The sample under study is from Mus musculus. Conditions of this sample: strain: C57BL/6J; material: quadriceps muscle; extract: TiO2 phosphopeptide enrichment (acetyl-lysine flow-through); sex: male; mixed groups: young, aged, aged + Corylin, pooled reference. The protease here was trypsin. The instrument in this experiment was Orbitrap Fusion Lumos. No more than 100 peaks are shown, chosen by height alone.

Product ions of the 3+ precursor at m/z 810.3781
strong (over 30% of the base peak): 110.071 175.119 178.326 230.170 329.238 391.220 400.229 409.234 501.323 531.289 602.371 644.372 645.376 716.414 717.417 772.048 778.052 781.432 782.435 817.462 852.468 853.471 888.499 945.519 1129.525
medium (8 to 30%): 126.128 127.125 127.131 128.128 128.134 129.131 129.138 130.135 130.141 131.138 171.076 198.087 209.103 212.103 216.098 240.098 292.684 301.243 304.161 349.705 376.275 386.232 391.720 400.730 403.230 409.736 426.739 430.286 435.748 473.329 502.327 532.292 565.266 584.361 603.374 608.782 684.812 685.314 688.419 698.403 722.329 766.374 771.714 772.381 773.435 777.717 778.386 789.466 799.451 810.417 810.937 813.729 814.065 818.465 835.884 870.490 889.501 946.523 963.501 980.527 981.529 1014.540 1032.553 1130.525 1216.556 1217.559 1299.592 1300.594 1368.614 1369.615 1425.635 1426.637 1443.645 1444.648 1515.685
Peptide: [+229.1629]-VTATNTAGST[+79.9663]SC[+45.9877]QAHLQVER (60%) / [+229.1629]-VTATNTAGSTS[+79.9663]C[+45.9877]QAHLQVER (35%)
The peaks do not settle the modification site.
From protein: Titin (Ttn, A2ASS6) | Species: Mus musculus
What each peak is under the best match:
110.071 → H immonium
126.128 → reporter ion
127.125 → reporter ion
127.131 → reporter ion
128.128 → reporter ion
128.134 → reporter ion
129.131 → reporter ion
129.138 → reporter ion
130.135 → reporter ion
130.141 → reporter ion
131.138 → reporter ion
175.119 → y1
198.087 → int TN-18
209.103 → int AH
216.098 → int TN
230.170 → tag ion
301.243 → a1
304.161 → y2
329.238 → b1
391.220 → y6^2
391.720 → y6^2 iso1
403.230 → y3
426.739 → y7^2
430.286 → b2
473.329 → a3
501.323 → b3
502.327 → b3 iso1
531.289 → y4
532.292 → y4 iso1
565.266 → y9^2
584.361 → b4-18
602.371 → b4
603.374 → b4 iso1
608.782 → y10^2
644.372 → y5
645.376 → y5 iso1
688.419 → a5
698.403 → b5-18
716.414 → b5
717.417 → b5 iso1
722.329 → y13-98^2
777.717 → precursor-98^3
781.432 → y6
782.435 → y6 iso1
789.466 → a6
799.451 → b6-18
817.462 → b6
818.465 → b6 iso1
852.468 → y7
853.471 → y7 iso1
870.490 → b7-18
888.499 → b7
889.501 → b7 iso1
945.519 → b8
946.523 → b8 iso1
963.501 → y8-17
980.527 → y8
981.529 → y8 iso1
1014.540 → b9-18
1032.553 → b9
1129.525 → y9
1130.525 → y9 iso1
1216.556 → y10
1217.559 → y10 iso1
1299.592 → y11-98
1300.594 → b11
1443.645 → y13-98
1444.648 → y13-98 iso1